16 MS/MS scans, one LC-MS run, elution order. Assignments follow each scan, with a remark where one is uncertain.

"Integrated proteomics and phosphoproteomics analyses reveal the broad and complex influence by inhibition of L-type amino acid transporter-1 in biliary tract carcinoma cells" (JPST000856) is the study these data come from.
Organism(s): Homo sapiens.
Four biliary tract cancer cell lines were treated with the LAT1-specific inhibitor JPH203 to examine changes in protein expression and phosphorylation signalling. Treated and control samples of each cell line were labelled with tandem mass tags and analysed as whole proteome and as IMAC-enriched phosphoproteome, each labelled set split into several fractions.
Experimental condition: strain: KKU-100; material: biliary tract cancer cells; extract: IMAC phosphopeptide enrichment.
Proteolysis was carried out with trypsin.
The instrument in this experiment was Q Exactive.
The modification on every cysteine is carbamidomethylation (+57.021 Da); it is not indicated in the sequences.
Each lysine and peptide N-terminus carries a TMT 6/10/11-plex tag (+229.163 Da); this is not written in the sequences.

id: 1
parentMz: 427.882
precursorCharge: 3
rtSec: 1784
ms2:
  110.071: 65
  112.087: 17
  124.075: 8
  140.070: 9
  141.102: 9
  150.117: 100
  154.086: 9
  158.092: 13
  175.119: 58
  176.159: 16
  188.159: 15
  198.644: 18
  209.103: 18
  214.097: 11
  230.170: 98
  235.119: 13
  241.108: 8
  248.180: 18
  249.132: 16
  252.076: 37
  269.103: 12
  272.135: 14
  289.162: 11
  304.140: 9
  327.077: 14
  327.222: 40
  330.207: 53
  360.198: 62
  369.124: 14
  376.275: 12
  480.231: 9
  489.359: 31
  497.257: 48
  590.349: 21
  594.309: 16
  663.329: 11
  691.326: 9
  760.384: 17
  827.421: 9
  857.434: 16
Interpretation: unknown

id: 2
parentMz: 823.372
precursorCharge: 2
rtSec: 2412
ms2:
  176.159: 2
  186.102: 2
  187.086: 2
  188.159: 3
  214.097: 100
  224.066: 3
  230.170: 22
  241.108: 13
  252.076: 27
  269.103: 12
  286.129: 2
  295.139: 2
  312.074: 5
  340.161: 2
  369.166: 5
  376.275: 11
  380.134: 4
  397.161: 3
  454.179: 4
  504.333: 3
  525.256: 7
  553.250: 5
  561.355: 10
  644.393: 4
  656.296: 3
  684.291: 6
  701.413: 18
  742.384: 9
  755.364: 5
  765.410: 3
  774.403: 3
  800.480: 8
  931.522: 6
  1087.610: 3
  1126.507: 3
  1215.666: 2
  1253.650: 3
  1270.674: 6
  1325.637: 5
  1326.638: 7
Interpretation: unknown

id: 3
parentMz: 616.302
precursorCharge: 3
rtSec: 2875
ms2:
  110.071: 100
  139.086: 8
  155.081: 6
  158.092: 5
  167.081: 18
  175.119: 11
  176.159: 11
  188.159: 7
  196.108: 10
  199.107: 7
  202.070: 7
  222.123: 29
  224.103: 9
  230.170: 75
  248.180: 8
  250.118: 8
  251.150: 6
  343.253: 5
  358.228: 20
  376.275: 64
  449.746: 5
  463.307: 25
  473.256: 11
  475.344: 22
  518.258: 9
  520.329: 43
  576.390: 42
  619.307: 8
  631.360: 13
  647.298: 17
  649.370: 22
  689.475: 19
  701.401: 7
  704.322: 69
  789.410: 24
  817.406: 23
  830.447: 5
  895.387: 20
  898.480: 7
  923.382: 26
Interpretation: LATGEEEGGGSS[+79.9663]SK (30%); else LATGEEEGGGS[+79.9663]SSK (25%)
The fragments leave the site open.
Fragment ions for the leading candidate: 230.170 is intact tag, 343.253 is b1, 376.275 is y1, 463.307 is y2, 701.401 is b5, 830.447 is b6

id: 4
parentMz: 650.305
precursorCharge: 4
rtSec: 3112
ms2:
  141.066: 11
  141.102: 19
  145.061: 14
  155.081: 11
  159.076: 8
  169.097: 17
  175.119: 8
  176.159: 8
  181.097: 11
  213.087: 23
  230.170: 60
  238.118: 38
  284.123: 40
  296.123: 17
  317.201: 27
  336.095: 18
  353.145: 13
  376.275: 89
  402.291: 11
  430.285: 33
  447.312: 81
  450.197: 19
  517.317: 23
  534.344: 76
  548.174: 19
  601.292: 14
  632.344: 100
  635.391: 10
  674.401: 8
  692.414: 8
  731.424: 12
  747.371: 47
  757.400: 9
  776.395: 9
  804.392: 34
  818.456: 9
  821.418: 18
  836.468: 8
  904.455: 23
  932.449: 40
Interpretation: no peptide assigned

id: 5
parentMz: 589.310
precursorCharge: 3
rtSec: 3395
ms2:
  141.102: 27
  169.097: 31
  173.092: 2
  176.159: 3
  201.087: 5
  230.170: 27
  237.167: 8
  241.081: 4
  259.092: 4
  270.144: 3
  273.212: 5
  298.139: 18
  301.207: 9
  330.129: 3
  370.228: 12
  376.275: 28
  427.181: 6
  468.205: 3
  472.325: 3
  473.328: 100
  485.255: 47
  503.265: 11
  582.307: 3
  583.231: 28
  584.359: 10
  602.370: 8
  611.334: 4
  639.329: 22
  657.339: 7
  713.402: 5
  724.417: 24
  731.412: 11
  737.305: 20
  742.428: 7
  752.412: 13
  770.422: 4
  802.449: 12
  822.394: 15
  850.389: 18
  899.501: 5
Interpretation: DT[+79.9663]GLTAAPQEPK (60%); else DTGLT[+79.9663]AAPQEPK (15%)
The fragments leave the site open.
Fragment ions for the leading candidate: 141.102 is int AP-CO, 169.097 is int AP, 173.092 is int TA, 230.170 is intact tag, 237.167 is y2^2, 376.275 is y1, 473.328 is y2, 485.255 is b3-H3PO4, 583.231 is b3, 584.359 is y3-H2O, 602.370 is y3, 713.402 is y4-NH3, 770.422 is b6-H3PO4, 850.389 is b6-H2O

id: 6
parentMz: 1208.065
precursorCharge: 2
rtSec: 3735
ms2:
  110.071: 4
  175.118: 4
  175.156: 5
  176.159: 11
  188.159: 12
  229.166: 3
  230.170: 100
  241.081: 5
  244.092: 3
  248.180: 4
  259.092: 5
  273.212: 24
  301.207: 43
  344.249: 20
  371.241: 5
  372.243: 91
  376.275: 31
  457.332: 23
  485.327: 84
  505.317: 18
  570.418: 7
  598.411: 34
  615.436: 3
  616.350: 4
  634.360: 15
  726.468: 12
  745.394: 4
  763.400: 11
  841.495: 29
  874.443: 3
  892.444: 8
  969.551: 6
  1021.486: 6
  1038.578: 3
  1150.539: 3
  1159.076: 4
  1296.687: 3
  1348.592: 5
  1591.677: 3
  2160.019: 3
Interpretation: unassigned

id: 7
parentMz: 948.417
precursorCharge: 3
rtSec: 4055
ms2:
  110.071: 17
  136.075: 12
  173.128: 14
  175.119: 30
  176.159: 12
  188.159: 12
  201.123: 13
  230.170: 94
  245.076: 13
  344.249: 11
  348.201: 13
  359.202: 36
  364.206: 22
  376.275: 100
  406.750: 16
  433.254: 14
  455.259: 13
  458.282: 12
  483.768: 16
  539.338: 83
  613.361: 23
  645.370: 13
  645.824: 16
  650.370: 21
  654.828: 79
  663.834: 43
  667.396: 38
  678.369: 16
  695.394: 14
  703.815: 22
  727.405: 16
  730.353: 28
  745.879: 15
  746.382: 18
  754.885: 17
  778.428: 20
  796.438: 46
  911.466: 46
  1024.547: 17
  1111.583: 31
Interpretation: no confident match

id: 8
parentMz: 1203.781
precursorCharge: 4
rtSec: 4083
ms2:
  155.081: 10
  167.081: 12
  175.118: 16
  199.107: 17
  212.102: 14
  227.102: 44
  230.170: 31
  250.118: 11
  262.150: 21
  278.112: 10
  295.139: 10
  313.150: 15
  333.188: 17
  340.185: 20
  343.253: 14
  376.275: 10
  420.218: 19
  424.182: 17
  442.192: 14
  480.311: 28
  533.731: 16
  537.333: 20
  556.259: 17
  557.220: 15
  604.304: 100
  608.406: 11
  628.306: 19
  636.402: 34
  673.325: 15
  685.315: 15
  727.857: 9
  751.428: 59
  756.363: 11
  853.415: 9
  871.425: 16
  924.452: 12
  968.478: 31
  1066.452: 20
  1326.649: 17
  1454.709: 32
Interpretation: unknown

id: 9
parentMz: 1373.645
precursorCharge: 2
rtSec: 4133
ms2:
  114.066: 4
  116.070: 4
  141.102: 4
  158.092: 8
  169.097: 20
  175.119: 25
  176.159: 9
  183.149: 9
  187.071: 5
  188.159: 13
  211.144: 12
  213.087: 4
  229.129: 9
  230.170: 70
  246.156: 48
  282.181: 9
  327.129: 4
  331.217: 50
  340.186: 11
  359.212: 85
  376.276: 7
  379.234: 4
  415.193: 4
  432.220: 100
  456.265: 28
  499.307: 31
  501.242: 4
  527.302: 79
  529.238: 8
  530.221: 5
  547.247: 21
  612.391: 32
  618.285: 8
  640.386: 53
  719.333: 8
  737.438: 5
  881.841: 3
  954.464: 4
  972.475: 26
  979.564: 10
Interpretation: no peptide assigned

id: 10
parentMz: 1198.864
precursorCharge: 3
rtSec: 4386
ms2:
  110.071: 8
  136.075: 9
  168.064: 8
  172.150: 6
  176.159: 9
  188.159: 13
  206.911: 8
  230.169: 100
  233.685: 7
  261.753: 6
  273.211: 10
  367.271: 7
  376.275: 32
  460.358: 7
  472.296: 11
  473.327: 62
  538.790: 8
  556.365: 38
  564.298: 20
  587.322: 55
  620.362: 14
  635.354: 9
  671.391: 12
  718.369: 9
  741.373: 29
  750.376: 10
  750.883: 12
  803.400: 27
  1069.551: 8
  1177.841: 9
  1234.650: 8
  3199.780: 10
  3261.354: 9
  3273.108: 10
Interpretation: no reliable match

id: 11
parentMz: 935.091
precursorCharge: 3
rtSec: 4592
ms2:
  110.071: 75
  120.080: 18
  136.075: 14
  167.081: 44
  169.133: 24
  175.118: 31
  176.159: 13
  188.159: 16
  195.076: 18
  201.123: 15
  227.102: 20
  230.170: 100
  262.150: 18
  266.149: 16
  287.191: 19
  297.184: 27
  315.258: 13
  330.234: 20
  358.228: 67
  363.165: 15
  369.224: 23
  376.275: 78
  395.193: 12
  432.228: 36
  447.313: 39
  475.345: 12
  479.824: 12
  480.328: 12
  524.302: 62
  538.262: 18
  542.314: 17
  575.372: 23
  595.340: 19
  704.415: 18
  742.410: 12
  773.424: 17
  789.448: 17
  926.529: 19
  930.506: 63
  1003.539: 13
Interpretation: no confident match

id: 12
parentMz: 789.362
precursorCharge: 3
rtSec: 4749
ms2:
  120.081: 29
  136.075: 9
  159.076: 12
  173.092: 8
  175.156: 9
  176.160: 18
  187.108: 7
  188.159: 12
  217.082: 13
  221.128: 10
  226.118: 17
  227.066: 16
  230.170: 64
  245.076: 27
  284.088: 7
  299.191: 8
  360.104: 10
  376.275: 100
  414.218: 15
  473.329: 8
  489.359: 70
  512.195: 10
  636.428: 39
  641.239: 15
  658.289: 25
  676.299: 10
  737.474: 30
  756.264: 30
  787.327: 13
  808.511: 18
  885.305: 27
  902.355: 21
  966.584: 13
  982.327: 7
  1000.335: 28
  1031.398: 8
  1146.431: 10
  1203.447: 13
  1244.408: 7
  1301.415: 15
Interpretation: unidentified

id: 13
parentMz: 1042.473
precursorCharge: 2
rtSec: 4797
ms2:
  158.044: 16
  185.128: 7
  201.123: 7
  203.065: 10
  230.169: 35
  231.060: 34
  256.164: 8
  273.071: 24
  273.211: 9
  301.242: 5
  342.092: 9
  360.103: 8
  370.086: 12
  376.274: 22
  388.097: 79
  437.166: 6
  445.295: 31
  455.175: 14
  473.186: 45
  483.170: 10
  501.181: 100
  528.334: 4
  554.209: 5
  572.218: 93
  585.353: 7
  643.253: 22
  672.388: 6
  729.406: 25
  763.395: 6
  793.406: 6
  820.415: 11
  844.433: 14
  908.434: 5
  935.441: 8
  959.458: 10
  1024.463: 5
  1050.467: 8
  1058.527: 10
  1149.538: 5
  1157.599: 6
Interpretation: unidentified

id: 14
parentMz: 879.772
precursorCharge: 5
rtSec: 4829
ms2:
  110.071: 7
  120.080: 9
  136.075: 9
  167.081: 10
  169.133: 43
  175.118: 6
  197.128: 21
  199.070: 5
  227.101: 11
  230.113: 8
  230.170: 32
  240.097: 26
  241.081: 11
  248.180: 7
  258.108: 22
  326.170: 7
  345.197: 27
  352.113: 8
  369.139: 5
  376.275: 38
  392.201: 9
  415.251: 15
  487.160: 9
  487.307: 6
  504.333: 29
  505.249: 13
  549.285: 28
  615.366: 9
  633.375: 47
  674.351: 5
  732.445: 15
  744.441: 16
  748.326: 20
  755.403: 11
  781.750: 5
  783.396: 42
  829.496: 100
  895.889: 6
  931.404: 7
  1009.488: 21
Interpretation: no peptide assigned

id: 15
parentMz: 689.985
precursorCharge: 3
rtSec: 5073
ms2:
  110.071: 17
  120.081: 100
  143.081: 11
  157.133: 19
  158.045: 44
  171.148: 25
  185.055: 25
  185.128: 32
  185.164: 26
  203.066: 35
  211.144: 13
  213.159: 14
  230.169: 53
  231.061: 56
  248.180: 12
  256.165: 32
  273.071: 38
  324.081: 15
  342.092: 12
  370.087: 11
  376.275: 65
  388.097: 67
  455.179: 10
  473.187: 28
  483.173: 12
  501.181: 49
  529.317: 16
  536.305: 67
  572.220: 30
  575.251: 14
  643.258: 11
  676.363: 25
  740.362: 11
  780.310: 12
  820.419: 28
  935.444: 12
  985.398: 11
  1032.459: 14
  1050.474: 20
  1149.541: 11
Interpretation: no confident match

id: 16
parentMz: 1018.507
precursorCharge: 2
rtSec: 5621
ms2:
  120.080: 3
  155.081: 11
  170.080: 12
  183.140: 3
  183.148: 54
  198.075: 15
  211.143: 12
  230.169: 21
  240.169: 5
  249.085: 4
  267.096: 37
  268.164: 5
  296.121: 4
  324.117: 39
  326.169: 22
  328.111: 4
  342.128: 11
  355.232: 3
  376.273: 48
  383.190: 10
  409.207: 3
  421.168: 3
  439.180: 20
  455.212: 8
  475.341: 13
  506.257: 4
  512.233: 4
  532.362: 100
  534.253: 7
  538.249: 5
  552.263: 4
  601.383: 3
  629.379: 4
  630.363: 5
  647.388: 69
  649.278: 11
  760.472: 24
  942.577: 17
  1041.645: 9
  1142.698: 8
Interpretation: no reliable match